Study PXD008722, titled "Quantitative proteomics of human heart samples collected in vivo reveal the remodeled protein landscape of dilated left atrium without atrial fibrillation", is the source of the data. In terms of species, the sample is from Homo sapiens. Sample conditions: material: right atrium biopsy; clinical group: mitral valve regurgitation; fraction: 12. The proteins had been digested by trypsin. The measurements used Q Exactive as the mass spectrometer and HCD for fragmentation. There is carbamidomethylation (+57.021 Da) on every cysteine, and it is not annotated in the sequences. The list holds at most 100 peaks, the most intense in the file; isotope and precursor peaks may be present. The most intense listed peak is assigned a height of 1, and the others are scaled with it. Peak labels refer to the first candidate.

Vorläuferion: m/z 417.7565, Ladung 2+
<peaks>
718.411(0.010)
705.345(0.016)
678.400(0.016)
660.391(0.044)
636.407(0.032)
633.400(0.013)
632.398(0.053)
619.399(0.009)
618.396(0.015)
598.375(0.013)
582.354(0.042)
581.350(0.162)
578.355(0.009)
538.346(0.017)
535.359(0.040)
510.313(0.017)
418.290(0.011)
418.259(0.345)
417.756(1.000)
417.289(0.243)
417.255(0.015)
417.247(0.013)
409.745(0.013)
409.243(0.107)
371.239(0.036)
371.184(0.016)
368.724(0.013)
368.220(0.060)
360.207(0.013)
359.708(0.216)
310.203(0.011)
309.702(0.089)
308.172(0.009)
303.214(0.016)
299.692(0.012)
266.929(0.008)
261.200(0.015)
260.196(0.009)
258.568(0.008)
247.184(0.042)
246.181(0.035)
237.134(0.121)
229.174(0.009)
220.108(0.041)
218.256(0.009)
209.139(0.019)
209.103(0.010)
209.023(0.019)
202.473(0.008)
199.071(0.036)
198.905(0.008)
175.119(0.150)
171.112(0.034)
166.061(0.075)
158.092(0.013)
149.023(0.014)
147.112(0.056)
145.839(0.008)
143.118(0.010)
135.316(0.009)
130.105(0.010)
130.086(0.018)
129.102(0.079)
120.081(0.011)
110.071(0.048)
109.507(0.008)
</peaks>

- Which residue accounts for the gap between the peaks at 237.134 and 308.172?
  The spacing comes out at 71.038. That corresponds to alanine (A), residue mass 71.037.

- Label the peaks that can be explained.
  175.119 is y1, 371.239 is y3, 598.375 is y5, 299.692 is y5(2+), 368.220 is y6(2+), 237.134 is b2, 308.172 is b3, 660.391 is b6, 158.092 is y1-NH3, 510.313 is y4-NH3, 581.350 is y5-NH3, 718.411 is y6-NH3, 359.708 is y6-NH3(2+), 209.139 is a2, 632.398 is a6, 409.243 is parent-NH3(2+), 417.756 is parent(2+), 209.103 is HA internal, 110.071 is immonium H, 360.207 is y6-NH3(2+) isotope, 368.724 is y6(2+) isotope, 409.745 is parent-NH3(2+) isotope, 418.259 is parent(2+) isotope, 582.354 is y5-NH3 isotope, 633.400 is a6 isotope

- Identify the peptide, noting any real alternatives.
  VHARPVR
Conf.: 95%
Competing matches: none found

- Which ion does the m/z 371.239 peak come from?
  It is y3 at m/z 371.239: the last 3 residues (PVR), charge 1+.

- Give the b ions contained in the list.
  b2, b3 and b6.

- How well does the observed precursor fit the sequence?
  Calculated m/z 417.7565 implies an error of +0.1 ppm.

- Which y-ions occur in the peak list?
  y1, y3, y5 and y6.